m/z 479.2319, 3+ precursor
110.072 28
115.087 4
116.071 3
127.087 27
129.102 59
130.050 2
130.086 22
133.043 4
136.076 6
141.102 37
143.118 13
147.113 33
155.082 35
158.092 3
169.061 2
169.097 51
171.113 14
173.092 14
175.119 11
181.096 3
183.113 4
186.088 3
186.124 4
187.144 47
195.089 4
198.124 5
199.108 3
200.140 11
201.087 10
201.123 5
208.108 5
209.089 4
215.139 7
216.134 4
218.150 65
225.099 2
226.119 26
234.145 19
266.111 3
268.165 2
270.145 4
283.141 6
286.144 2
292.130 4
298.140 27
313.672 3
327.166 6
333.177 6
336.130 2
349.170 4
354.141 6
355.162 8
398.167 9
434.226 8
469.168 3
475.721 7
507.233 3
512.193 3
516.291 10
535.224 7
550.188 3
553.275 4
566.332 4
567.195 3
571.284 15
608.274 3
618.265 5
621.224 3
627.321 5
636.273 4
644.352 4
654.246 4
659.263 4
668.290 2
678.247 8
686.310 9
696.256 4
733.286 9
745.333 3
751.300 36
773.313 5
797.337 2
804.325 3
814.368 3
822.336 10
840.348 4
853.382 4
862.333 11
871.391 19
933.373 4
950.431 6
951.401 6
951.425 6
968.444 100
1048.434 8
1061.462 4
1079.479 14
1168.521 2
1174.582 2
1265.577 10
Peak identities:
immonium H 110.072
y1-H2O 129.102
y1-NH3 130.086
a2 143.118
y1 147.113
b2 171.113
y2-H2O 200.140
y2-NH3 201.123
y2 218.150
int. GPA 226.119
b3 268.165
int. PGQ 283.141
y5++ 286.144
int. PAE 298.140
y3 333.177
int. DHT-H2O 336.130
int. DHT 354.141
int. GPAE 355.162
int. PGQD 398.167
y4 434.226
int. DHTD 469.168
y9-H2O++ 475.721
int. PGQDH 535.224
y5-H2O 553.275
y5 571.284
int. PGQDHT 636.273
y6 686.310
y7-NH3 797.337
y7 814.368
y8-H2O 853.382
y8 871.391
y9-H2O 950.431
y9-NH3 951.425
y9 968.444
y10-H2O 1079.479
y11 1168.521
y12 1265.577
Putative peptide: LGPAEPGQDHTDAK
Certainty: almost certain, 99%
Modifications: none | Observed mass: 1434.674 Da

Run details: Species listed for the study: Spodoptera frugiperda and Trichoplusia ni. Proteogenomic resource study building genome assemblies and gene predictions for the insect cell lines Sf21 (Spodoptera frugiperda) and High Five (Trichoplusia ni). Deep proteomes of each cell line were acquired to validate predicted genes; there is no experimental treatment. Conditions of this sample: strain: Sf21; material: cells; extract: tryptic peptides, high pH reversed-phase prefractionated; method: MaxQuant Andromeda peak list, HCD FTMS. Protease for the digest: trypsin. Fragments with a clear isotope pattern were recalculated as singly charged ions.